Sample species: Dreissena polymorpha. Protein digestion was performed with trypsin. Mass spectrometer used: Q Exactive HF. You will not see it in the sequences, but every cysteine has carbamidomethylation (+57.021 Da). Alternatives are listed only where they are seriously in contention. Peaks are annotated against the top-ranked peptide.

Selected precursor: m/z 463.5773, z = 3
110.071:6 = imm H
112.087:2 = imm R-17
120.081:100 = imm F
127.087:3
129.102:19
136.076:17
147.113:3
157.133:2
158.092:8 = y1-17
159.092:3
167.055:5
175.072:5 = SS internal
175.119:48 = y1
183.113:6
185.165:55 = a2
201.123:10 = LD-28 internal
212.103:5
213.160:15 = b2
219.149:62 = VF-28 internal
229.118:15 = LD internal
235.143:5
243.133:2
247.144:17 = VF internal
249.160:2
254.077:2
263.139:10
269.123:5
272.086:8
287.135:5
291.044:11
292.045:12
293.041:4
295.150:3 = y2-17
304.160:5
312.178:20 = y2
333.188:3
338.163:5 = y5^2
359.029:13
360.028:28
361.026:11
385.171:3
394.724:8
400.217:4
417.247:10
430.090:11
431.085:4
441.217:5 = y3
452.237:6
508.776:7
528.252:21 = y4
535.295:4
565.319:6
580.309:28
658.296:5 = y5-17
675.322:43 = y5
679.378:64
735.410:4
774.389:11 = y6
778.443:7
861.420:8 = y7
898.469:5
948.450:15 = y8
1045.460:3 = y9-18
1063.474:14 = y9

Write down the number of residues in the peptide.
Residues: 12.

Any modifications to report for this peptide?
No reportable modification.

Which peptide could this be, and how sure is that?
IVLDSSVFSEHR
Reliability: confident, 99%

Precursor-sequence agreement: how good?
The theoretical value, m/z 463.5771, yields a relative error of +0.4 ppm.

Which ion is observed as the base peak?
The peak at m/z 120.081 comes from imm F, that is, the immonium ion of phenylalanine.

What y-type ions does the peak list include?
y1, y2, y3, y4, y5, y6, y7, y8 and y9.

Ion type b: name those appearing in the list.
b2.